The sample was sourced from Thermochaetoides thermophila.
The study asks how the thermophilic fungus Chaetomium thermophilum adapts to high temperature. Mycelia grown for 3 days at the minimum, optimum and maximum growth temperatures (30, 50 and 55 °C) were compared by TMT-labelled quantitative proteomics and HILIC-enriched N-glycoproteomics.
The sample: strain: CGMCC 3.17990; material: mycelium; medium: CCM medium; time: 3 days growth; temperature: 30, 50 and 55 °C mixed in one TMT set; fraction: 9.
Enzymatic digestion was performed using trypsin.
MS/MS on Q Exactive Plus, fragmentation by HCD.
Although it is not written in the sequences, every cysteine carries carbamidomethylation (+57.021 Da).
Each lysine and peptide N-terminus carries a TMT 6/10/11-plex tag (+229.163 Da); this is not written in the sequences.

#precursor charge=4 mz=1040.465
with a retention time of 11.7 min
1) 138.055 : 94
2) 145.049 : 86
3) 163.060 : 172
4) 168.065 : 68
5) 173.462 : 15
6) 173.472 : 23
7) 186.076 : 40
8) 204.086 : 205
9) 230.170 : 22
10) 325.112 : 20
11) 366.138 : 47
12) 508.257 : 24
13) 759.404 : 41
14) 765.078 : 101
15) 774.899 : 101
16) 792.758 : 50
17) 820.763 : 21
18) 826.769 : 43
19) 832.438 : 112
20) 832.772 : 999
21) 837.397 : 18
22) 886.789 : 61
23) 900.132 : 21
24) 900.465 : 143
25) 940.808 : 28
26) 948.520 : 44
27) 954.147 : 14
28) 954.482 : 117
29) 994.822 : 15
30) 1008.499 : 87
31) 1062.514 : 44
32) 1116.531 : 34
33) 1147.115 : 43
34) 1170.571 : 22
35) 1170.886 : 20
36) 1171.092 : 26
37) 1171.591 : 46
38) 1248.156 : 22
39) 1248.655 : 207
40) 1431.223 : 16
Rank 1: unassigned